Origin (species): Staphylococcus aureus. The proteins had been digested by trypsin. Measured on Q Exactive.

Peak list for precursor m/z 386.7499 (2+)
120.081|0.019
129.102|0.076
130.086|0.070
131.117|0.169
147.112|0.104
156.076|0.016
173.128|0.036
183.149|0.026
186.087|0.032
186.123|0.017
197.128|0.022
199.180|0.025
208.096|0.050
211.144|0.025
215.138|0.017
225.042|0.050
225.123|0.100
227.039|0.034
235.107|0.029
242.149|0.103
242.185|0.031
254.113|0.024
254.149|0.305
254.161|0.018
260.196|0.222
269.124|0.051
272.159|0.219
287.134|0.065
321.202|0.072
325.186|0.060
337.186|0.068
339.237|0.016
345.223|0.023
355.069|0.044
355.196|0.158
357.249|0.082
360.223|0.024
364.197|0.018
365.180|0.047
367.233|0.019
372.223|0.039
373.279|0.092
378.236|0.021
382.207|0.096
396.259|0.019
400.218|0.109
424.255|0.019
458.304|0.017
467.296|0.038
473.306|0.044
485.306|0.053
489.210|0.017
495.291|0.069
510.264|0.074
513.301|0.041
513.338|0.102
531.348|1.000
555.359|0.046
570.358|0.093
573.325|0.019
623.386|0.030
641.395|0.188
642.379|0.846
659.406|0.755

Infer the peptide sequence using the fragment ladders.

The precursor appears at m/z 386.7499 with charge 2+; its neutral mass is 771.485 Da.

From the C-terminus, the y series, with water plus one proton (19.018) as its origin:
y1 147.112: +128.094 = K
y2 260.196: +113.084 = L/I
y3 373.279: +113.083 = L/I
y5 531.348: +158.069 = possibly A + S, or G + T
y6 659.406: +128.058 = Q
How far from the last y ion to MH+? 113.09 = L/I

From a start of one proton (1.007), the b ions read from the N-terminal end:
b2 242.149: +241.142 = possibly L/I + Q
b4 400.218: +158.069 = possibly A + S, or G + T
b5 513.301: +113.083 = L/I
The whole peptide (MH+ - H2O) lies 241.18 above the last b ion, matching possibly K + L/I

Reading, N- to C-terminus: LQ<gap 158.069>LLK (unresolved stretches are given as masses). Mass does not tell L from I, so L stands for either.

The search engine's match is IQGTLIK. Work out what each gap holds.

158.069 Da is GT, whose residues add up to 158.069.
Total: 771.485 Da calculated, 771.485 Da from the precursor.

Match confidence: near certain
Fragment ions:
y1-H2O	129.102
y1-NH3	130.086
y1	147.112
int(QG)	186.087
int(TL-H2O)	197.128
int(TL)	215.138
b2-NH3	225.123
b2	242.149
y2-H2O	242.185
int(GTL-H2O)	254.149
y2	260.196
int(QGT-H2O)	269.124
int(GTL)	272.159
int(QGT)	287.134
y6-H2O^2+	321.202
a4	372.223
y3	373.279
p-NH3^2+	378.236
b4-H2O	382.207
b4	400.218
a5	485.306
b5-H2O	495.291
b5	513.301
y5-H2O	513.338
y5	531.348
y6-H2O	641.395
y6-NH3	642.379
y6	659.406